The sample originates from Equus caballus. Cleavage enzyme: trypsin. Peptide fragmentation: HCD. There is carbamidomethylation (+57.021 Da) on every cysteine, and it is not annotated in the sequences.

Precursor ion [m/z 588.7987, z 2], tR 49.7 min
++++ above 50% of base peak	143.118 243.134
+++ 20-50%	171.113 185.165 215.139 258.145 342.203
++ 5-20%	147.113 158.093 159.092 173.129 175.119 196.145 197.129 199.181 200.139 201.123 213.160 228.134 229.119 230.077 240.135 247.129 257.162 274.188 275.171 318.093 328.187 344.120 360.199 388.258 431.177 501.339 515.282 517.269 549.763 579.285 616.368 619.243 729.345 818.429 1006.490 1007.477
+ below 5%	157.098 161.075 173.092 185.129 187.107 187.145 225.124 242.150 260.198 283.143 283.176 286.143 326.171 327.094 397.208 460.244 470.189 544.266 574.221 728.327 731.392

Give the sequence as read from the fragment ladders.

The neutral mass calculated from the precursor m/z 588.7987 and charge 2+ is 1175.583 Da.

Take water plus a proton (19.018) as the start and read the y series from the C-terminus:
y1 147.113: +128.095 = K
y2 275.171: +128.058 = Q
y3 388.258: +113.087 = L/I
y4 501.339: +113.081 = L/I
y5 616.368: +115.029 = D
y6 731.392: +115.024 = D
y7 818.429: +87.037 = S
y9 1006.490: +188.061 = a gap that fits G + M, or S + T (order open)
From: last y ion; to: whole peptide (MH+); difference: 170.10 = a gap that fits A + V, or G + L/I (order open)

b series | from N-terminus | start H+ (1.007):
b2 171.113: +170.106 = a gap that fits A + V, or G + L/I (order open)
b3 228.134: +57.021 = G

Joining the ladders at b 228.134 and y 818.429: 131.03 = M

Combined: [170.106 Da]GMSDDLLQK. These steps give only the mass of each gap. Mass does not tell L from I, so L stands for either.

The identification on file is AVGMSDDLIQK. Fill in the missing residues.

The gap of 170.106 is AV, calculated 170.106.
The whole peptide comes to 1175.586 Da, against 1175.583 measured.

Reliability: confident
Marked peaks:
y1 147.113
y2 275.171
y3 388.258
y4 501.339
y5 616.368
y6 731.392
y7 818.429
y9 1006.490
b2 171.113
b3 228.134
y2-H2O 257.162
y2-NH3 258.145
a2 143.118
a3 200.139
int SDD 318.093
int DLI 342.203
int SDDL 431.177